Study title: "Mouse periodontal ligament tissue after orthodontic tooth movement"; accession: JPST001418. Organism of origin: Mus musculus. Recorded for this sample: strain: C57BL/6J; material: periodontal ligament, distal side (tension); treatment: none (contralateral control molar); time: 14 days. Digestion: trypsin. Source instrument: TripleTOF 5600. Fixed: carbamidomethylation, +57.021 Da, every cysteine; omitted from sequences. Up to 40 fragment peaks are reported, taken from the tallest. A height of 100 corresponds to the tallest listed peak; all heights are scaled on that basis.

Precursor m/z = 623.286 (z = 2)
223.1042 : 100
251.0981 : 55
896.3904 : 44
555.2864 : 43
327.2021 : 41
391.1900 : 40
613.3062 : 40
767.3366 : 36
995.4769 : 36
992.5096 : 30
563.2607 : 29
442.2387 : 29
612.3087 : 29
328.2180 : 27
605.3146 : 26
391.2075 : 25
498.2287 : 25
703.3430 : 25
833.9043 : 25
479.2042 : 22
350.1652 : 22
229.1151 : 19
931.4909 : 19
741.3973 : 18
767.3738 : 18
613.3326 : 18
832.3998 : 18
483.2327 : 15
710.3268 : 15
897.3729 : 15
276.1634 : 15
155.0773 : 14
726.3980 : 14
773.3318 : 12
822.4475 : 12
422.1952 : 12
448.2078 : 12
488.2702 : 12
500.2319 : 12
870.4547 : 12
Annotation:
y3 +PM[Oxidation]K: 391.2075
y6 +FGD: 710.3268
y7 +G: 767.3366
y8 +E: 896.3904
y9++ +V: 498.2287
b2 +SY: 251.0981
b3 +V: 350.1652
b4 +E: 479.2042
y3-CH4SO: 327.2021
y7-CH4SO: 703.3430
a2: 223.1042
Peptide: SYVEGFGDPM[Oxidation]K [0.95]
PTMs: oxidation on M10
Elemental formula: C55H80N12O19S
Monoisotopic mass: 1244.5383 Da
Matched intensity: 40%
Bonds covered: 5 of 10
Protein: Tenascin-N (Tnn, Q80Z71)
Protein positions: 1390-1400
Species: Mus musculus
Measured neutral mass: 1244.557 Da